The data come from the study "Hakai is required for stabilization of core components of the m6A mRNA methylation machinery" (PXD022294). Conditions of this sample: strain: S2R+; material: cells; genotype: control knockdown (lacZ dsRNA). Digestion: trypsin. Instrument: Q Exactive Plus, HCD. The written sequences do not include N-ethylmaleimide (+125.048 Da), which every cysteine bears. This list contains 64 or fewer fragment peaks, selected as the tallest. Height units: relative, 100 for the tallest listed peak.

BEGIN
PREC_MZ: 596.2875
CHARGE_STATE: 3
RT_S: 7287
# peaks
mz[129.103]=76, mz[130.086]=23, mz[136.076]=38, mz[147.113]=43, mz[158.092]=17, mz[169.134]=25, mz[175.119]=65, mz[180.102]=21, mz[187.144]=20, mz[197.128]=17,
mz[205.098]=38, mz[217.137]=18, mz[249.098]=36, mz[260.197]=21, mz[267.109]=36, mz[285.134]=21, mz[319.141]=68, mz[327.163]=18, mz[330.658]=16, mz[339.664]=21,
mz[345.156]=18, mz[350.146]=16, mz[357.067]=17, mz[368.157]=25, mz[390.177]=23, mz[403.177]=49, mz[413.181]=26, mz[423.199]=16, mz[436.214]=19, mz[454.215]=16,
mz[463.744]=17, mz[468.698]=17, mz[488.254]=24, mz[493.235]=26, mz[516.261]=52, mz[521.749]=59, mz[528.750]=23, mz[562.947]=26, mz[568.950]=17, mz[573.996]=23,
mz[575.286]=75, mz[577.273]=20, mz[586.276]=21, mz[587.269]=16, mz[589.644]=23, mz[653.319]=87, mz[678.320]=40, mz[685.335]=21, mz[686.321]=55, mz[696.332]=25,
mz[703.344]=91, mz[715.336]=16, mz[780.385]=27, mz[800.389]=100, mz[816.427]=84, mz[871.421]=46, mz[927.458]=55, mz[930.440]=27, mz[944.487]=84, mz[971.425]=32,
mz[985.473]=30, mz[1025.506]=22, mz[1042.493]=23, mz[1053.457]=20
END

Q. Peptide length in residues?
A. Residue count: 14.

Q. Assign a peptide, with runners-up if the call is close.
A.
* EHTINTM[Oxidation]QLQSCLK (prob. 0.99)

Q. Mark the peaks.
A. 147.113 y1 | 260.197 y2 | 488.254 y3 | 575.286 y4 | 703.344 y5 | 816.427 y6 | 944.487 y7 | 267.109 b2 | 368.157 b3 | 696.332 b6 | 971.425 b8 | 129.103 y1-H2O | 130.086 y1-NH3 | 685.335 y5-H2O | 686.321 y5-NH3 | 927.458 y7-NH3 | 463.744 y7-H2O²⁺ | 249.098 b2-H2O | 350.146 b3-H2O | 577.273 b5-H2O | 678.320 b6-H2O | 339.664 b6-H2O²⁺ | 413.181 b7-H2O²⁺

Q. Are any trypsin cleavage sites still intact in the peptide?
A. No site was missed.

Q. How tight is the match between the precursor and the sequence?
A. Theory gives m/z 596.2869; the error is then +1.0 ppm.

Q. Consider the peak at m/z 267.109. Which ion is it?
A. The signal at m/z 267.109 corresponds to b2, namely the first 2 residues (EH), charge 1+.